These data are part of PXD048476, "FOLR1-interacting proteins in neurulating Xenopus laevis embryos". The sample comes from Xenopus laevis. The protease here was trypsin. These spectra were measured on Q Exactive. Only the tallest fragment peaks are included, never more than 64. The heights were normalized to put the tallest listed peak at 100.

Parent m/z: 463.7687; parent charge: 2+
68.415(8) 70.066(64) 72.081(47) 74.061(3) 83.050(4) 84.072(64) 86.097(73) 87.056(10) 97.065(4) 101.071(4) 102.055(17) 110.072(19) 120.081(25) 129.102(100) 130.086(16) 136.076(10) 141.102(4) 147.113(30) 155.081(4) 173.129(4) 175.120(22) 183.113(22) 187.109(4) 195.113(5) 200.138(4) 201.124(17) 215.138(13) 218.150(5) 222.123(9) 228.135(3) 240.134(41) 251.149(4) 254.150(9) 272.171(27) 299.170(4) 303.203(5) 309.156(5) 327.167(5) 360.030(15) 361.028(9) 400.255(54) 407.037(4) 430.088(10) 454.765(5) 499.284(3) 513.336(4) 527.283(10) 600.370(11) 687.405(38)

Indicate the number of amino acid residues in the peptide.
9 residues in total.

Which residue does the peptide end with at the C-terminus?
Lysine, symbol K.

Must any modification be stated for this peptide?
Yes, modified as follows: cyclisation to pyroglutamate on the N-terminus.

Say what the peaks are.
147.113: y(1) | 303.203: y(3) | 400.255: y(4) | 513.336: y(5) | 600.370: y(6) | 687.405: y(7) | 240.134: b(2) | 327.167: b(3) | 527.283: b(5) | 129.102: y(1)-H2O | 130.086: y(1)-NH3 | 222.123: b(2)-H2O | 309.156: b(3)-H2O | 299.170: a(3) | 454.765: precursor-H2O++ | 155.081: int PG | 173.129: int SL-CO | 183.113: int SL-H2O | 201.124: int SL | 254.150: int PGV | 70.066: imm P | 72.081: imm V | 86.097: imm L/I | 101.071: imm Q

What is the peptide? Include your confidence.
1. (-17.03)-QKSSLPGVK [firm]

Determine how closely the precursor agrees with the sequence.
By calculation the m/z is 463.7689, which means an error of -0.5 ppm.

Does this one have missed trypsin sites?
The enzyme failed to cut after K2, giving a count of 1.

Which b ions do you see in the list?
b2, b3 and b5.

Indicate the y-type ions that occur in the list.
y1, y3, y4, y5, y6 and y7.